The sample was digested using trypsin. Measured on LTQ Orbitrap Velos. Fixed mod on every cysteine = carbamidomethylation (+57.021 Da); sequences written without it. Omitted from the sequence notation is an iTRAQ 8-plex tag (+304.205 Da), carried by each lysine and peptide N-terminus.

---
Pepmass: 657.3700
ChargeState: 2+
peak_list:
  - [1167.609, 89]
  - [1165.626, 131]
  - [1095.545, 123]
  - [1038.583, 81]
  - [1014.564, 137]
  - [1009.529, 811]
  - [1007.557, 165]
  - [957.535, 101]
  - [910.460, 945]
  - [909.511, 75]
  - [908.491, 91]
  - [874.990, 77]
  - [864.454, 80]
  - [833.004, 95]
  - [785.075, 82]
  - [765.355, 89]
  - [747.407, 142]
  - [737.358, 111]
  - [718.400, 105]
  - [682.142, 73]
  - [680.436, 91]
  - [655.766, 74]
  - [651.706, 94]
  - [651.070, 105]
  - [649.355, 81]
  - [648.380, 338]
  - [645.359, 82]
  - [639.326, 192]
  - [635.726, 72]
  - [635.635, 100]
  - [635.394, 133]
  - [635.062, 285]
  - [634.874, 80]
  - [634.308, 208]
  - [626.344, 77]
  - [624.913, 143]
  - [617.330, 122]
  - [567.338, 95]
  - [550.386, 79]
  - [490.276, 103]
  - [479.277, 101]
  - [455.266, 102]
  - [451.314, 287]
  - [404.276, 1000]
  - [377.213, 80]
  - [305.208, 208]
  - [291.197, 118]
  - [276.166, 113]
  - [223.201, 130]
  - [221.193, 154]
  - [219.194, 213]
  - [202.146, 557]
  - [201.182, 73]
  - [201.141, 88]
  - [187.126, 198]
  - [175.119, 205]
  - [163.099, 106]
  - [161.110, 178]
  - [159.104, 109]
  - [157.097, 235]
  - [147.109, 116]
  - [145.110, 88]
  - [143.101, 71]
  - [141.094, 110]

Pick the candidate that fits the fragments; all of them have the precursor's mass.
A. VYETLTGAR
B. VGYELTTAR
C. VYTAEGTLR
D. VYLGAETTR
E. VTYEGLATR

Final answer: D, VYLGAETTR.

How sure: firm, 99%
Peak assignments: 175.119 [y1], 276.166 [y2], 377.213 [y3], 634.308 [y6], 747.407 [y7], 910.460 [y8], 404.276 [b1], 567.338 [b2], 680.436 [b3], 1038.583 [b7]